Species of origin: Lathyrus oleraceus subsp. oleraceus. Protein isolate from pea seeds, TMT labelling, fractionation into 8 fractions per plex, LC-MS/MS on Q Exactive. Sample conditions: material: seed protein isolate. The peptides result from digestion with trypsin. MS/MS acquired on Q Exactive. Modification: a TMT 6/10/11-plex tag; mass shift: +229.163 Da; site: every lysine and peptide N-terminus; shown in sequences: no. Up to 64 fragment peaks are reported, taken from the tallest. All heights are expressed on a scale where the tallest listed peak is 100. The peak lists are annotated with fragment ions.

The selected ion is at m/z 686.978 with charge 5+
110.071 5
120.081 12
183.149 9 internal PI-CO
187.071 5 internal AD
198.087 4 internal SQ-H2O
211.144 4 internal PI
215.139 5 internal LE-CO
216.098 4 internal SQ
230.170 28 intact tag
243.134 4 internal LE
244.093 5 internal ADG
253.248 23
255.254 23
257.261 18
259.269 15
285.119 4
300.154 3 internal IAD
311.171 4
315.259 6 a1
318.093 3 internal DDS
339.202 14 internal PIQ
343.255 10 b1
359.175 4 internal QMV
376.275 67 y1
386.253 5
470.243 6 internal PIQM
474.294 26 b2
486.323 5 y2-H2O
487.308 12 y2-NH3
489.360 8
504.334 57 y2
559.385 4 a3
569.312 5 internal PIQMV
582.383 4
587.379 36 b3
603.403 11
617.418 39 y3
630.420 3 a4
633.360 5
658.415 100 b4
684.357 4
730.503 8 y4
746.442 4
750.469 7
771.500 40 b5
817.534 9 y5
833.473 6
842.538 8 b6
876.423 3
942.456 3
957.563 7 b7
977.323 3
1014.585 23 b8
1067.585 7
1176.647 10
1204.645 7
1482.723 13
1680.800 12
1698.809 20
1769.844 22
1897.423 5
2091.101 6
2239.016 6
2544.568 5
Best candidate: IMLAIADGLGSSPIQMVLEDDSQSLLQK
How sure: 90%
Alternatives: n/a
Theoretical neutral mass: 3429.8505 Da | Protein's organism: Pisum sativum | Precursor neutral mass: 3429.854 Da | Residues whose order the peaks leave open: L9-Q23
Probably co-isolated: ANAFLSPHHYDSEAILFNIK (4+), giving y2 489.360, y3 603.403, b4 633.360, b5 746.442, y4 750.469, b6 833.473, b8 1067.585, b9 1204.645, b11 1482.723, b13 1698.809, b14 1769.844